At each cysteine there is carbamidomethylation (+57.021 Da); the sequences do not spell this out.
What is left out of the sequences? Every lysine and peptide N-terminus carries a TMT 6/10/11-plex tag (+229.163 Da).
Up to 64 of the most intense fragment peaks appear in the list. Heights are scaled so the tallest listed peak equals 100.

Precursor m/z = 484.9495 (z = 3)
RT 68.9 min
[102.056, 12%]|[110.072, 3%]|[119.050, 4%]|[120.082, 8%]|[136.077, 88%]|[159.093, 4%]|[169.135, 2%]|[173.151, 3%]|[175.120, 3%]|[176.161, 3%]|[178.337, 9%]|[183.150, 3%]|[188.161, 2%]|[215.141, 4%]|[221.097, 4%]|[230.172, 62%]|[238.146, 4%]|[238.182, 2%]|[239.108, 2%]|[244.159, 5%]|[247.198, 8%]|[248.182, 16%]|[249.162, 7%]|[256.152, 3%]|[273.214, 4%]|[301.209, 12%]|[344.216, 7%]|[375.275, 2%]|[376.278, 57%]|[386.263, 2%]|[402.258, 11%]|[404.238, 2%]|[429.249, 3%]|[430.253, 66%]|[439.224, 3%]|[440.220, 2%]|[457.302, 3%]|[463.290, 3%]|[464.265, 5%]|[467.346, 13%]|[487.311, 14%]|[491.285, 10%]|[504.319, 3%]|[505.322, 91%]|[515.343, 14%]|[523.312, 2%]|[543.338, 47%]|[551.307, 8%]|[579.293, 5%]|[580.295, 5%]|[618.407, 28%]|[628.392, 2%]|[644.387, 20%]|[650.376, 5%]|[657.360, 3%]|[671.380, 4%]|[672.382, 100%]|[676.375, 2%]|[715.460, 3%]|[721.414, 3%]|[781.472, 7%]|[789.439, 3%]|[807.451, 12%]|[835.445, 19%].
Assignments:
376.278 → y1+
505.322 → y2+
618.407 → y3+
781.472 → y4+
301.209 → b1+
430.253 → b2+
543.338 → b3+
672.382 → b4+
835.445 → b5+
487.311 → y2-H2O+
244.159 → y2-H2O++
273.214 → a1+
402.258 → a2+
515.343 → a3+
644.387 → a4+
807.451 → a5+
102.056 → imm. E
136.077 → imm. Y
230.172 → tag ion
Candidates:
1) AEIEYLEK | high
Mods: only the fixed ones; Molecular formula: C61[13C]8H111N11[15N]2O20; Theoretical neutral mass: 1451.8277 Da; Precursor mass error: -0.7 ppm; Matched intensity: 77%; Precursor neutral mass: 1451.827 Da; Residues the ladder does not order: none

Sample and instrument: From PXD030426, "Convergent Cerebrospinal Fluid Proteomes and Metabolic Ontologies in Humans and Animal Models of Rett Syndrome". Species listed for the study: Homo sapiens and Rattus norvegicus. Protease: trypsin. Measured on Orbitrap Fusion Lumos (HCD).